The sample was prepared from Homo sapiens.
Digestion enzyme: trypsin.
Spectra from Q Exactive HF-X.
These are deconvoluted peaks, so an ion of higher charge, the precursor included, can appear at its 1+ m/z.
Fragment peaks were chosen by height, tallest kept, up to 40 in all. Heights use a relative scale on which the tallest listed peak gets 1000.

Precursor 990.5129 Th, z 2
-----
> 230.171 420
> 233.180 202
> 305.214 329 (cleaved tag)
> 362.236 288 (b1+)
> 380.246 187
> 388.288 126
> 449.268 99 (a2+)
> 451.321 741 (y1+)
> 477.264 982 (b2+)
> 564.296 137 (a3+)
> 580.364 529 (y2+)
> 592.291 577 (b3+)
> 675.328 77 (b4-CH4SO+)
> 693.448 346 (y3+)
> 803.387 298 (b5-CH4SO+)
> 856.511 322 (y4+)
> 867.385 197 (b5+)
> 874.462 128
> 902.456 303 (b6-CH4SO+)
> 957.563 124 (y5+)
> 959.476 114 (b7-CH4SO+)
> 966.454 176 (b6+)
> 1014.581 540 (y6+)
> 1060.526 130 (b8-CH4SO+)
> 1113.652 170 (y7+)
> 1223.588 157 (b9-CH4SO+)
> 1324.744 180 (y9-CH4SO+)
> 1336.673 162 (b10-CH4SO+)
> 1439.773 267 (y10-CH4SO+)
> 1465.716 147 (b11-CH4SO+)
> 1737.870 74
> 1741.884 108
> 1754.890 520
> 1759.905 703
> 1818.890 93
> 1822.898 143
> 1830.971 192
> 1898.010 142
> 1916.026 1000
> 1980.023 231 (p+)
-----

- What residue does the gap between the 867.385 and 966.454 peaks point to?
  The gap amounts to 99.069; the matching residue is valine (V) at residue mass 99.068.

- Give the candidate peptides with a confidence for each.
  (tmtpro)-GN(deam)DM(ox)QVGTYIEK(tmtpro)
Certainty: 99%

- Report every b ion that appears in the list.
  b1, b2, b3, b5 and b6.

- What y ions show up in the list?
  y1, y2, y3, y4, y5, y6 and y7.

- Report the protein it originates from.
  NADH-ubiquinone oxidoreductase 75 kDa subunit, mitochondrial (NDUFS1, P28331), residues 201 to 212.